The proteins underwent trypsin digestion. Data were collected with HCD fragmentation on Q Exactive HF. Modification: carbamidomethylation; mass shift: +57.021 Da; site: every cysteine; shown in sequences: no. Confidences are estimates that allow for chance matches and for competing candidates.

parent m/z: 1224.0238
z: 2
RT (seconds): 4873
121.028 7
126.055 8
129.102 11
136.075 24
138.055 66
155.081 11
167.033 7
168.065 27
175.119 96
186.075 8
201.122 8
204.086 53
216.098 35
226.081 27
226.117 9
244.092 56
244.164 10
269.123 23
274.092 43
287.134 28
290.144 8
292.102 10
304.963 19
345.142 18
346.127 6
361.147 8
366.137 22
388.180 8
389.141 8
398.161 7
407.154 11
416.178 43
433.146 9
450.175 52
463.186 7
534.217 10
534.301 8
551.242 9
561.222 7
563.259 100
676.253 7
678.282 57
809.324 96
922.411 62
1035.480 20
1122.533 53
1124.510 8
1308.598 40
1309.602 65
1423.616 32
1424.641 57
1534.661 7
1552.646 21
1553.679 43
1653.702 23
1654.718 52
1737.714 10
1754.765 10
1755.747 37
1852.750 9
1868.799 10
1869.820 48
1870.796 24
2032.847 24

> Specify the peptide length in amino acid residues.
20 residues.

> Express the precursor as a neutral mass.
2446.033 Da, obtained as 2 × (m/z − 1.00728).

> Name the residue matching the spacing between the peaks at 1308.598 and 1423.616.
The step is 115.018; aspartate (D) has residue mass 115.027 and matches it.

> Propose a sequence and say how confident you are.
ATNEYNTTEDWSLIMDICDR (near certain)

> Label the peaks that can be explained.
563.259 = y4+, 175.119 = y1+, 809.324 = y6+, 922.411 = y7+, 678.282 = y5+, 244.092 = int NE, 1122.533 = y9+, 450.175 = y3+, 416.178 = b4+, 1308.598 = y10+, 216.098 = int TN, 1423.616 = y11+, 287.134 = b3+, 226.081 = int NE-H2O, 136.075 = imm Y, 269.123 = b3-H2O+, 1653.702 = y13+, 1552.646 = y12+, 1035.480 = y8+, 345.142 = int TNE, 407.154 = int NEY, 155.081 = b2-H2O+, 1868.799 = y15+, 1737.714 = y14-NH3+, 1754.765 = y14+, 433.146 = y3-NH3+, 388.180 = a4+, 290.144 = y2+, 389.141 = int DWS, 201.122 = int SL, 561.222 = b5-H2O+, 1534.661 = y12-H2O+, 398.161 = b4-H2O+, 676.253 = b6-NH3+

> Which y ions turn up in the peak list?
y1, y2, y3, y4, y5, y6, y7, y8, y9, y10, y11, y12, y13, y14 and y15.

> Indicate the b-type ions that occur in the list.
b3 and b4.